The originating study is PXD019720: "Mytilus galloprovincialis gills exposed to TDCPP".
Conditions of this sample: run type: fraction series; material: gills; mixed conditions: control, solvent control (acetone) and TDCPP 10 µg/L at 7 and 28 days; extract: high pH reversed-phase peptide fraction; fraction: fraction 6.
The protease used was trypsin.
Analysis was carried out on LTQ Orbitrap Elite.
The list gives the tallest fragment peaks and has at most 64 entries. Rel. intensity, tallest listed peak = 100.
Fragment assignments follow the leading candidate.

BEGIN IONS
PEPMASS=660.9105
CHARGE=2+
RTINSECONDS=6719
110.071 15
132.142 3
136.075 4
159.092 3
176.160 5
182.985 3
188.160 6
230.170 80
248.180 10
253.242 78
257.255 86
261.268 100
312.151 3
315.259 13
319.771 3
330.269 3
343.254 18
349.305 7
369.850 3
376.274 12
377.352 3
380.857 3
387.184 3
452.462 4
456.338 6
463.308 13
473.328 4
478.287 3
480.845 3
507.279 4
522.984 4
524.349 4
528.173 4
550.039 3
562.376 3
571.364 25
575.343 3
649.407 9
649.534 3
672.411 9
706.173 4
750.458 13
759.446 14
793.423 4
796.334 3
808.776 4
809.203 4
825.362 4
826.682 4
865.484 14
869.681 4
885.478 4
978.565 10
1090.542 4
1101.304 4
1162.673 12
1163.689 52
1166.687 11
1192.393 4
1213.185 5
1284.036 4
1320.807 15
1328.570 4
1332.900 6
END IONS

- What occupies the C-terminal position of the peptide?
  Residue: lysine (K).

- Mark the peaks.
  - y1 +K[+229.1629], 376.274
- y2 +S, 463.308
- y3 +V, 562.376
- y4 +S, 649.407
- y5 +T, 750.458
- y6 +D, 865.484
- y7 +L, 978.565
- b1 +[+229.1629]-L, 343.254
- b2 +L, 456.338
- b3 +D, 571.364
- b4 +T, 672.411
- b5 +S, 759.446
- a1, 315.259
- prec, 1320.807
- cleaved tag, 230.170

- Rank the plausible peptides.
  [+229.1629]-LLDTSVSK[+229.1629] (firm, 99%)

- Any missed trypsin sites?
  No site was missed.

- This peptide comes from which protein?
  Neurabin (MGAL_10B001781, A0A8B6DH68), residues 1379 to 1386.

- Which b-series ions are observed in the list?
  b1, b2, b3, b4 and b5.